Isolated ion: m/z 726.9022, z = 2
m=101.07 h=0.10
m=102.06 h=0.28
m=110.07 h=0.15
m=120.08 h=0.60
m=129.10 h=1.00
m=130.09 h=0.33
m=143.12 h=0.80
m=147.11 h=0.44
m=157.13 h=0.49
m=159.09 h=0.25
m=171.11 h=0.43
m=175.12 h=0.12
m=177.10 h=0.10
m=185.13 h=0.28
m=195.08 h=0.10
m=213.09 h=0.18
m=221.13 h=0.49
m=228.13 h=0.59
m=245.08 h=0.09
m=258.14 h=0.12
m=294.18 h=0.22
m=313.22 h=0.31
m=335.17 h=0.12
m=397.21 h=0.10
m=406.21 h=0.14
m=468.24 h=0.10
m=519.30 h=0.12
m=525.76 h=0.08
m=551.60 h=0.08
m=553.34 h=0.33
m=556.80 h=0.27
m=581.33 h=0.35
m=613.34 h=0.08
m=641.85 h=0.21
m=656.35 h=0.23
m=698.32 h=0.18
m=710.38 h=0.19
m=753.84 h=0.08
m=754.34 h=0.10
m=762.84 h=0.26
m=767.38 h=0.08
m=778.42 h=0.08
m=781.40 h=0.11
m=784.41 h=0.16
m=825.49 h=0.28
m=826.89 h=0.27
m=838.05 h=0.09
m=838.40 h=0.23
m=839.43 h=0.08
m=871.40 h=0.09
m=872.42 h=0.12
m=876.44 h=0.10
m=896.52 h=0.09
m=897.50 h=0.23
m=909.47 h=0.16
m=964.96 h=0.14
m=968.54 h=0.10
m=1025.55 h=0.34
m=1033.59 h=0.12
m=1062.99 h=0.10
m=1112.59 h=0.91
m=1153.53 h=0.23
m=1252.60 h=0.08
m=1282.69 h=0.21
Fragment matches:
ion	m/z
y1 +K	147.11
y3 +GM	335.17
y4 +A	406.21
y5 +L	519.30
y6 +H	656.35
y7 +Q	784.41
y8 +I	897.50
y9 +A	968.54
y10 +G	1025.55
y11 +S	1112.59
y11++	556.80
y12++ +I	613.34
y13 +G	1282.69
y13++	641.85
b2 +AV	171.11
b3 +G	228.13
y1-H2O	129.10
y1-NH3	130.09
y7-NH3	767.38
a2	143.12
internal-GIS	258.14
imm Q	101.07
imm H	110.07
Match: AVGISGAIQHLAGMK (prob. 0.99)
Modifications: none; Calculated monoisotopic mass: 1451.7919 Da; Error: -1.4 ppm; Intensity explained: 48%; Protein match: Electron transfer flavoprotein subunit alpha, mitochondrial (ETFA, P13804); Protein's organism: Homo sapiens; Neutral mass: 1451.790 Da

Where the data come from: The sample is from Homo sapiens. The sample: run type: fraction series; strain: Hep3B; material: cells; health: hepatocellular carcinoma; method: Q Exactive, data-dependent LC-MS/MS; fraction: fraction 18. The method of fragmentation was HCD.